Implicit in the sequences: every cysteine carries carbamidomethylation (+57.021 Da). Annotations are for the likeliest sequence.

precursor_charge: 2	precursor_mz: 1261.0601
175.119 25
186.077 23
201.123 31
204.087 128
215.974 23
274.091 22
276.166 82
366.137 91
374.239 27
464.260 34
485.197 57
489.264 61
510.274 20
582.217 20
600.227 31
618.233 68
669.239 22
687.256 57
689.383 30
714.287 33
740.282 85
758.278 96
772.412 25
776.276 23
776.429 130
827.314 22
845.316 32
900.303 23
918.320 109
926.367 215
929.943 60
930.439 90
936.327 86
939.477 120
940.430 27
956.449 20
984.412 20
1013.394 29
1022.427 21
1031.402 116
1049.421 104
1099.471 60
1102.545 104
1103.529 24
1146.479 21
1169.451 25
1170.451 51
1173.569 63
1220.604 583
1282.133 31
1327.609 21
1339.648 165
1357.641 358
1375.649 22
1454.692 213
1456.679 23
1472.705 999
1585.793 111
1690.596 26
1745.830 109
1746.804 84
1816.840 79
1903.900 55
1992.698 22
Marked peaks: 374.239 y3 +QVK | 489.264 y4 +D | 689.383 y6 +TV | 776.429 y7 +S | 939.477 y8 +Y | 1102.545 y9 +Y | 1173.569 y10 +A | 1375.649 y11 +W(+15.99) | 1472.705 y12 +P | 1585.793 y13 +I | 1745.830 y14 +C | 1816.840 y15 +A | 1903.900 y16 +S | 618.233 b7 | 936.327 b10 +SAC | 1049.421 b11 +I | 1146.479 b12 +P | 1357.641 y11-H2O | 1454.692 y12-H2O | 485.197 b6-H2O | 600.227 b7-H2O | 687.256 b8-H2O | 918.320 b10-H2O | 1031.402 b11-H2O | 201.123 TV internal
Peptide matches: {"SGAGTEDSACIPW(+15.99)AYYSTVDQVK": "fairly confident"}
Molecular formula: C109H161N27O40S
Calculated monoisotopic mass: 2520.1115 Da
Matched intensity: 57%
Organism: Homo sapiens
Neutral mass: 2520.106 Da
Order taken from the database: S1-D7, T18-V19, Q21-K23

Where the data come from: The sample was obtained from Homo sapiens. Plasma proteomics of biologic-naive axial spondyloarthritis patients before and during treatment with the TNF inhibitor adalimumab, sampled at baseline, day 3-5, week 2 and week 14. Patients were classified as responders or non-responders by ASAS20 at week 14 to find markers of treatment effect and response. Sample conditions: material: depleted plasma; time: baseline; treatment: none (pre-treatment); clinical group: axial spondyloarthritis, responder. The protein sample was treated with trypsin for digestion. The mass spectrometer was Q Exactive HF.